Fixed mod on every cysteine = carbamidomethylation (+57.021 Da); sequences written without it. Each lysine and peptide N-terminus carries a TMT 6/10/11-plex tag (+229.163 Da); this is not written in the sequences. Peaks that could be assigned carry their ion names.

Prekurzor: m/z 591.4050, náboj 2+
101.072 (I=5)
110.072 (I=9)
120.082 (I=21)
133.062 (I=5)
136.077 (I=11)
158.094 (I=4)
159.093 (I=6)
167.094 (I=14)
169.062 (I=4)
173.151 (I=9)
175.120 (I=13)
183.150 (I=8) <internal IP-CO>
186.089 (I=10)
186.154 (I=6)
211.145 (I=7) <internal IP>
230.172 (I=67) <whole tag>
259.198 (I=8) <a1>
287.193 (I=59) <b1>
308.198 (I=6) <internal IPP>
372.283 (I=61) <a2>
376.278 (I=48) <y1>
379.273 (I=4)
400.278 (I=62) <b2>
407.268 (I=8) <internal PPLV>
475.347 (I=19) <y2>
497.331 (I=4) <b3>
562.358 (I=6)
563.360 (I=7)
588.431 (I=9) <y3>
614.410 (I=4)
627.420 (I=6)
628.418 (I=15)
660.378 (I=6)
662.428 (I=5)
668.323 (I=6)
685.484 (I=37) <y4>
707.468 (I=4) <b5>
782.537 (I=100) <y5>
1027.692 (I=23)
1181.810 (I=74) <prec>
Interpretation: GIPPLVK, 99%
Modified residues: only the fixed ones; Formula: C51[13C]8H102N10[15N]2O12; Mass error: +0.4 ppm; Matched intensity: 75%; Bonds covered: 6 of 6; From protein: DNA gyrase subunit B (gyrB, Q0KFR6); Measured neutral mass: 1180.795 Da; Order not shown by the fragments: none

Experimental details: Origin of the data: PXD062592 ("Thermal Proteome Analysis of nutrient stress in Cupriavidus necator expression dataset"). The biological material was derived from Cupriavidus necator H16. Digested with trypsin. Instrument for these spectra: Q Exactive. Peaks come from MaxQuant's processed lists, in which most multiply charged fragments are given as 1+.